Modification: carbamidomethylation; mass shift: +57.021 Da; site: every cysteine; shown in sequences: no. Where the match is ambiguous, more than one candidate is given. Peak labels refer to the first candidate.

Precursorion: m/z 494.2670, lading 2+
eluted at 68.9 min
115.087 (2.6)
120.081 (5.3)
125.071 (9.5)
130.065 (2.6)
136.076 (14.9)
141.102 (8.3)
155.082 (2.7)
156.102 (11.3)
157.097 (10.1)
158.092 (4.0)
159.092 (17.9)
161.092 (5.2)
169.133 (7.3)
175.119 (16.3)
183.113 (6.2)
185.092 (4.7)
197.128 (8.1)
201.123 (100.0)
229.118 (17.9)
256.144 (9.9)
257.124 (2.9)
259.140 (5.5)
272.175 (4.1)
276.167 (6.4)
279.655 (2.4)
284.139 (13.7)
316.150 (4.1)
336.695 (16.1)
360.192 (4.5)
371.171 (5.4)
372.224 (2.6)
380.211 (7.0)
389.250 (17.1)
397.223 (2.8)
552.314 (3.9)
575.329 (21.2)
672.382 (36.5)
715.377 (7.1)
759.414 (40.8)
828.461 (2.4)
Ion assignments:
* 157.097 = internal SP-CO
* 158.092 = y1-NH3+
* 159.092 = imm W
* 175.119 = y1+
* 185.092 = internal SP
* 201.123 = a2+
* 229.118 = b2+
* 256.144 = internal PW-CO
* 259.140 = y2-NH3+
* 276.167 = y2+
* 279.655 = y4-NH3++
* 284.139 = internal PW
* 316.150 = b3+
* 336.695 = y5++
* 371.171 = internal SPW
* 372.224 = y3-NH3+
* 380.211 = y6++
* 389.250 = y3+
* 397.223 = internal PWL
* 575.329 = y4+
* 672.382 = y5+
* 759.414 = y6+
Match: DISPWLTR, probability 99%
Precursor mass error: +0.9 ppm
Share of listed intensity explained: 77%
Bonds covered: 6 of 7
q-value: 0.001

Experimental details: In terms of species, the sample is from Brugia malayi. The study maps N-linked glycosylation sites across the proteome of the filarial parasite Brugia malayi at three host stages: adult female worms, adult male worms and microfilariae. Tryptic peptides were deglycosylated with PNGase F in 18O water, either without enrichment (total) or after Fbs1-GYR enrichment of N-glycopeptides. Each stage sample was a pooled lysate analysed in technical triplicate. The sample: material: microfilariae; time: microfilariae; treatment: PNGase F deglycosylation in 18O water; extract: total tryptic peptides (no enrichment). The proteins underwent trypsin digestion. Measured on Q Exactive (HCD).